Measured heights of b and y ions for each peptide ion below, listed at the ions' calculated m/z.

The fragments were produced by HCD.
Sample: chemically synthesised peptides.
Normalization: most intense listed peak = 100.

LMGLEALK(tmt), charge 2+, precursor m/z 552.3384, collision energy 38
m/z=245.132 ab=35 id=b2
m/z=302.153 ab=73 id=b3
m/z=376.276 ab=100 id=y1
m/z=415.237 ab=6 id=b4
m/z=489.360 ab=65 id=y2
m/z=560.397 ab=92 id=y3
m/z=689.440 ab=84 id=y4
m/z=802.524 ab=10 id=y5
m/z=859.545 ab=61 id=y6
m/z=990.586 ab=4 id=y7

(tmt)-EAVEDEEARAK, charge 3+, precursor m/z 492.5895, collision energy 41
m/z=147.113 ab=3 id=y1
m/z=218.150 ab=7 id=y2
m/z=359.213 ab=40 id=b1
m/z=374.251 ab=4 id=y3
m/z=430.250 ab=100 id=b2
m/z=445.288 ab=28 id=y4
m/z=529.318 ab=57 id=b3
m/z=574.331 ab=26 id=y5
m/z=658.361 ab=14 id=b4
m/z=703.373 ab=16 id=y6
m/z=773.388 ab=24 id=b5
m/z=818.400 ab=18 id=y7
m/z=902.430 ab=5 id=b6
m/z=947.443 ab=7 id=y8

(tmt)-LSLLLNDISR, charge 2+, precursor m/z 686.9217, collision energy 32
m/z=175.119 ab=30 id=y1
m/z=262.151 ab=7 id=y2
m/z=343.254 ab=41 id=b1
m/z=375.235 ab=100 id=y3
m/z=430.286 ab=19 id=b2
m/z=490.262 ab=4 id=y4
m/z=543.370 ab=24 id=b3
m/z=604.305 ab=8 id=y5
m/z=656.454 ab=47 id=b4
m/z=717.389 ab=17 id=y6
m/z=769.539 ab=26 id=b5
m/z=830.473 ab=18 id=y7
m/z=883.581 ab=9 id=b6
m/z=943.557 ab=13 id=y8
m/z=998.608 ab=93 id=b7
m/z=1030.589 ab=59 id=y9
m/z=1111.692 ab=14 id=b8
m/z=1198.724 ab=13 id=b9

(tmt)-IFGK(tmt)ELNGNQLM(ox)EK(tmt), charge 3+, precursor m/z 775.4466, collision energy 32
m/z=326.681 ab=3 id=y3 2+
m/z=343.254 ab=49 id=b1
m/z=376.276 ab=43 id=y1
m/z=383.223 ab=2 id=y4 2+
m/z=452.805 ab=15 id=b4 2+
m/z=490.323 ab=21 id=b2
m/z=505.318 ab=32 id=y2
m/z=517.326 ab=46 id=b5 2+
m/z=547.344 ab=2 id=b3
m/z=573.868 ab=37 id=b6 2+
m/z=630.889 ab=50 id=b7 2+
m/z=652.354 ab=34 id=y3
m/z=659.400 ab=26 id=b8 2+
m/z=716.422 ab=54 id=b9 2+
m/z=765.438 ab=29 id=y4
m/z=780.451 ab=100 id=b10 2+
m/z=836.993 ab=66 id=b11 2+
m/z=889.498 ab=3 id=y11 2+
m/z=893.496 ab=11 id=y5
m/z=910.511 ab=18 id=b12 2+
m/z=918.008 ab=16 id=y12 2+
m/z=975.032 ab=18 id=b13 2+
m/z=991.543 ab=52 id=y13 2+
m/z=1007.539 ab=10 id=y6
m/z=1033.645 ab=6 id=b5
m/z=1064.561 ab=18 id=y7
m/z=1146.729 ab=7 id=b6
m/z=1178.604 ab=11 id=y8
m/z=1260.772 ab=8 id=b7
m/z=1291.688 ab=7 id=y9
m/z=1317.793 ab=4 id=b8
m/z=1431.836 ab=8 id=b9
m/z=1559.895 ab=5 id=b10

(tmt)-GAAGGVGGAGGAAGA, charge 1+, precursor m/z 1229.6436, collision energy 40
m/z=218.114 ab=4 id=y3
m/z=287.192 ab=37 id=b1
m/z=358.229 ab=55 id=b2
m/z=429.266 ab=35 id=b3
m/z=486.287 ab=50 id=b4
m/z=543.309 ab=100 id=b5
m/z=642.377 ab=17 id=b6
m/z=699.399 ab=28 id=b7
m/z=756.420 ab=30 id=b8
m/z=827.457 ab=9 id=b9
m/z=884.479 ab=12 id=b10
m/z=941.500 ab=24 id=b11
m/z=1012.537 ab=9 id=b12

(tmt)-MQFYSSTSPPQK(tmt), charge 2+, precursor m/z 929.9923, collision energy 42
m/z=361.211 ab=83 id=b1
m/z=376.276 ab=54 id=y1
m/z=489.269 ab=99 id=b2
m/z=504.334 ab=17 id=y2
m/z=601.387 ab=60 id=y3
m/z=636.338 ab=54 id=b3
m/z=698.440 ab=100 id=y4
m/z=785.472 ab=13 id=y5
m/z=799.401 ab=26 id=b4
m/z=886.433 ab=16 id=b5
m/z=973.465 ab=11 id=b6
m/z=1060.584 ab=3 id=y8
m/z=1074.513 ab=7 id=b7
m/z=1161.545 ab=5 id=b8

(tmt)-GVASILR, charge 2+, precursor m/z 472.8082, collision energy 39
m/z=175.119 ab=100 id=y1
m/z=287.192 ab=8 id=b1
m/z=288.203 ab=12 id=y2
m/z=386.260 ab=11 id=b2
m/z=457.297 ab=22 id=b3
m/z=488.319 ab=4 id=y4
m/z=544.329 ab=93 id=b4
m/z=559.356 ab=10 id=y5
m/z=657.413 ab=52 id=b5
m/z=658.425 ab=17 id=y6
m/z=770.497 ab=14 id=b6

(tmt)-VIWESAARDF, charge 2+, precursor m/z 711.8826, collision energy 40
m/z=281.113 ab=7 id=y2
m/z=329.239 ab=100 id=b1
m/z=437.214 ab=7 id=y3
m/z=442.323 ab=49 id=b2
m/z=571.830 ab=11 id=b8 2+
m/z=579.289 ab=6 id=y5
m/z=628.402 ab=23 id=b3
m/z=629.343 ab=8 id=b9 2+
m/z=666.321 ab=32 id=y6
m/z=757.445 ab=36 id=b4
m/z=795.363 ab=7 id=y7
m/z=844.477 ab=26 id=b5
m/z=915.514 ab=12 id=b6
m/z=981.442 ab=25 id=y8
m/z=986.551 ab=8 id=b7
m/z=1094.526 ab=34 id=y9

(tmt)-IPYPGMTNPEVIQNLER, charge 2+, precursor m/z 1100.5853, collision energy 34
m/z=175.119 ab=9 id=y1
m/z=343.254 ab=100 id=b1
m/z=417.246 ab=2 id=y3
m/z=440.307 ab=6 id=b2
m/z=531.289 ab=3 id=y4
m/z=603.370 ab=21 id=b3
m/z=659.347 ab=4 id=y5
m/z=757.445 ab=1 id=b5
m/z=772.431 ab=6 id=y6
m/z=799.404 ab=26 id=y14 2+
m/z=871.500 ab=7 id=y7
m/z=880.935 ab=4 id=y15 2+
m/z=888.485 ab=2 id=b6
m/z=929.462 ab=10 id=y16 2+
m/z=989.533 ab=2 id=b7
m/z=1000.542 ab=2 id=y8
m/z=1097.595 ab=24 id=y9
m/z=1103.576 ab=5 id=b8
m/z=1211.638 ab=6 id=y10
m/z=1312.686 ab=6 id=y11
m/z=1329.671 ab=2 id=b10
m/z=1428.740 ab=3 id=b11
m/z=1443.726 ab=2 id=y12
m/z=1500.748 ab=4 id=y13
m/z=1597.800 ab=19 id=y14
m/z=1760.864 ab=1 id=y15
m/z=1857.916 ab=25 id=y16